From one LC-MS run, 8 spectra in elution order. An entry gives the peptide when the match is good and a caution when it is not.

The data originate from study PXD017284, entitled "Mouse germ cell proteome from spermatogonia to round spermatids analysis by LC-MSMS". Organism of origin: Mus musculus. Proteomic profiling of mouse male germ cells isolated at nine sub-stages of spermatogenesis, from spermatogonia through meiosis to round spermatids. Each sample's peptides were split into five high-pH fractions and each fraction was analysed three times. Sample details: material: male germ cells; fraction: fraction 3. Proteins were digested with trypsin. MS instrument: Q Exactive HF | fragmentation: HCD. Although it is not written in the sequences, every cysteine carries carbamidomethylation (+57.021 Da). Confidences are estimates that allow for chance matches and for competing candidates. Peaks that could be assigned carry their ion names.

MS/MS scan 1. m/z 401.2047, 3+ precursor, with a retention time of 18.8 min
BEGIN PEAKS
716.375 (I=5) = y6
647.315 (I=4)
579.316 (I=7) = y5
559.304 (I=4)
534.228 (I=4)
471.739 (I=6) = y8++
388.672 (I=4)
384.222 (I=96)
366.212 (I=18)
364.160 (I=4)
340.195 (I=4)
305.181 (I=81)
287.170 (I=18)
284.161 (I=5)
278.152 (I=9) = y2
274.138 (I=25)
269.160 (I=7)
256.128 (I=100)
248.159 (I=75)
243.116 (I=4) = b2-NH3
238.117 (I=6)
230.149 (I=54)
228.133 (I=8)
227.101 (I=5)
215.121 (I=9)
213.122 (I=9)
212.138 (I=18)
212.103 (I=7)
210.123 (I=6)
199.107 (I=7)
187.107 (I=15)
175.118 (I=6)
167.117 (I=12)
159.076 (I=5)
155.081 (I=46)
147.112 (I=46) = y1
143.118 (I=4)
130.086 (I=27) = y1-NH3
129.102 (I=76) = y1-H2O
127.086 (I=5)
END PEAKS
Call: KMPEHSTLMK (90%)

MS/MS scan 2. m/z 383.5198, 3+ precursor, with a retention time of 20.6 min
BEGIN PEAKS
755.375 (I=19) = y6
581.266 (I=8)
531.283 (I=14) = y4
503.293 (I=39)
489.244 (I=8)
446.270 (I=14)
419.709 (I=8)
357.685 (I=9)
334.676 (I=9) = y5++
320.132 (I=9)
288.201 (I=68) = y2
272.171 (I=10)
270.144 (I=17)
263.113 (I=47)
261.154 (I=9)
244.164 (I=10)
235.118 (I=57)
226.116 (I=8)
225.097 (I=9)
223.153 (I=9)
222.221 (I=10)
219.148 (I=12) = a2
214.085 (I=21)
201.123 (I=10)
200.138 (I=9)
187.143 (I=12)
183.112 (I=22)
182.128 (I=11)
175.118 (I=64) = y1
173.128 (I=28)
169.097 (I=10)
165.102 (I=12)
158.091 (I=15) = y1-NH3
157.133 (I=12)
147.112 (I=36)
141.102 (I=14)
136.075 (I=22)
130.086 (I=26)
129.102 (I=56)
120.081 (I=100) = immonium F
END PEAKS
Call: VFM[+15.9949]SHQDLR (99%)

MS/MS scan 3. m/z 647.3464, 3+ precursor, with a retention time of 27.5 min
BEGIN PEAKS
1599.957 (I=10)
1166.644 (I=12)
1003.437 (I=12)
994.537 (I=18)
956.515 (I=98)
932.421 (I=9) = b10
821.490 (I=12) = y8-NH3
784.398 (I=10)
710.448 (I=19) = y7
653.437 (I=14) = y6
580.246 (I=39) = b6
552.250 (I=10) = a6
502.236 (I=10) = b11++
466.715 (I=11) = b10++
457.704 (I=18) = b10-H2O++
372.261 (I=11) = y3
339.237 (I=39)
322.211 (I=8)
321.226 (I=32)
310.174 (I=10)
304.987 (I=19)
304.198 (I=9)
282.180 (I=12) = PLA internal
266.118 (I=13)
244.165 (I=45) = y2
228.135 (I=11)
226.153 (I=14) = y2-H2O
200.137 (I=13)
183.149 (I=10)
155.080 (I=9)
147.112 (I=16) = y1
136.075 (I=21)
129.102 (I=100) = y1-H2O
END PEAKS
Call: AGHGQEPPSAAVQGPLAKPK (90%)

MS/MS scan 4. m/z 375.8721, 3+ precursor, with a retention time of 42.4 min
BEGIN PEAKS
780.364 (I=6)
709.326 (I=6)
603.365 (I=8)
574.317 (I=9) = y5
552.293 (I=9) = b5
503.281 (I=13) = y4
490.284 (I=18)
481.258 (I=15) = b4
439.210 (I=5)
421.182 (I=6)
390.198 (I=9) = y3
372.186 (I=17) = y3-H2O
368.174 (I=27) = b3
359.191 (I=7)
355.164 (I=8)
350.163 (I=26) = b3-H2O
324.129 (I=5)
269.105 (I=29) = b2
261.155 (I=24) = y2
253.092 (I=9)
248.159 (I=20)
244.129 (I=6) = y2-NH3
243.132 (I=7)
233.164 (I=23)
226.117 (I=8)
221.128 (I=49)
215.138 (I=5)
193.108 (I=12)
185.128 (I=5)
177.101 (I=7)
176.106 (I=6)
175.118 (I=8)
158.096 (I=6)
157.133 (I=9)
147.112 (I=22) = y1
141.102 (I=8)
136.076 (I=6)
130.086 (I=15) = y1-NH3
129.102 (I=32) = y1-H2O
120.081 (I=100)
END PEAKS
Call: HMVLAALENK (99%)

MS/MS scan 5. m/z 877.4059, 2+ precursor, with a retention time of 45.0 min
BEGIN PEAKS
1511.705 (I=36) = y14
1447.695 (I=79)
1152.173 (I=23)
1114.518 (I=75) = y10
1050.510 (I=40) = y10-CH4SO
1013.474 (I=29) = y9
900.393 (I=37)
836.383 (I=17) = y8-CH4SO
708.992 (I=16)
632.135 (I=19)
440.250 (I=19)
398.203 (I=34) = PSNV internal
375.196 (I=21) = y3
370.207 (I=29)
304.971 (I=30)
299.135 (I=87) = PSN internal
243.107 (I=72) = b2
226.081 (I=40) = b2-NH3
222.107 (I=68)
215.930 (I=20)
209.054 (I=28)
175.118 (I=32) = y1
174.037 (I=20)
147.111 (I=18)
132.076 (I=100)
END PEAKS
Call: NQPSNVTLSSGFM[+15.9949]AER (90%)

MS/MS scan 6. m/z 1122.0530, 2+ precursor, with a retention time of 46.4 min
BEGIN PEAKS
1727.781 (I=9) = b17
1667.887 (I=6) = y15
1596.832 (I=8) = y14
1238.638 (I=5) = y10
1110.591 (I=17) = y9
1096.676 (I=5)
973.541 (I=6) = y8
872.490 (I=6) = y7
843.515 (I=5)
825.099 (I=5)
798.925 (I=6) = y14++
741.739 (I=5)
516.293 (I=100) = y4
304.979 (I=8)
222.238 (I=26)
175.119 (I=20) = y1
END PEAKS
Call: SSDGTQAGTSIQHTLKDPIMR (90%)

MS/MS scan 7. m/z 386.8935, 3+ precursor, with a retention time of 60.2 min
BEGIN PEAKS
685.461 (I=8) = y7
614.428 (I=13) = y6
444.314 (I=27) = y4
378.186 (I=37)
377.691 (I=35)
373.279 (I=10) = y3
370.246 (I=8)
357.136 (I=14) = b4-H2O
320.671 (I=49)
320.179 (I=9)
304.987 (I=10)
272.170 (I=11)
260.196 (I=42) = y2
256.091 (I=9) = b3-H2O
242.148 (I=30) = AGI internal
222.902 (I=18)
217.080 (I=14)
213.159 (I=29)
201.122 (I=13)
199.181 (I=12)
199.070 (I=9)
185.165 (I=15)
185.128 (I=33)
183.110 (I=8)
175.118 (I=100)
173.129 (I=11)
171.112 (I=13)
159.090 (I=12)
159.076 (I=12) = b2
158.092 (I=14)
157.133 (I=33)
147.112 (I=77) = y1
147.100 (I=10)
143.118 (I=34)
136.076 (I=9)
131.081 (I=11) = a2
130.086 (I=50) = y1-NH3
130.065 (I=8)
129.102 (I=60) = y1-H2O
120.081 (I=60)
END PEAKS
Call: GTDTVAGIALIK (99%)

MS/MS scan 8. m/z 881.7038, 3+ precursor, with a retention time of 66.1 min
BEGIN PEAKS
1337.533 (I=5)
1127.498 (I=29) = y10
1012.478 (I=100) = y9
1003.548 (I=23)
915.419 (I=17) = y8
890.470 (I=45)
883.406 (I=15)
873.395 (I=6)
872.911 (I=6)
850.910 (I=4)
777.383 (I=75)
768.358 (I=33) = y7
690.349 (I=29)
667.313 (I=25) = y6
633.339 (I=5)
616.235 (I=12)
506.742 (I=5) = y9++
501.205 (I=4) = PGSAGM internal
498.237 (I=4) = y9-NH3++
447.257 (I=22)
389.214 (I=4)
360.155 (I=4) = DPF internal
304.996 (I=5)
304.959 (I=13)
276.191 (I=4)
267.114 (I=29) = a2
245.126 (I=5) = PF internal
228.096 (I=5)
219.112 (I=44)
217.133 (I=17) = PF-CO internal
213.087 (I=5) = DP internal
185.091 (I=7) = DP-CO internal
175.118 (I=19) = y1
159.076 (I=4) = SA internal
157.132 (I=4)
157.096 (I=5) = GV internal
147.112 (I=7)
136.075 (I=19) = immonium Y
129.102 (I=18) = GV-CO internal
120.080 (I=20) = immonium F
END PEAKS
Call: YMPGSAGMDTTM[+15.9949]TGVDPFTGNSAYR (40%); alternatively YMPGSAGM[+15.9949]DTTMTGVDPFTGNSAYR (30%); alternatively YM[+15.9949]PGSAGMDTTMTGVDPFTGNSAYR (20%)
These differ only in where the modification sits.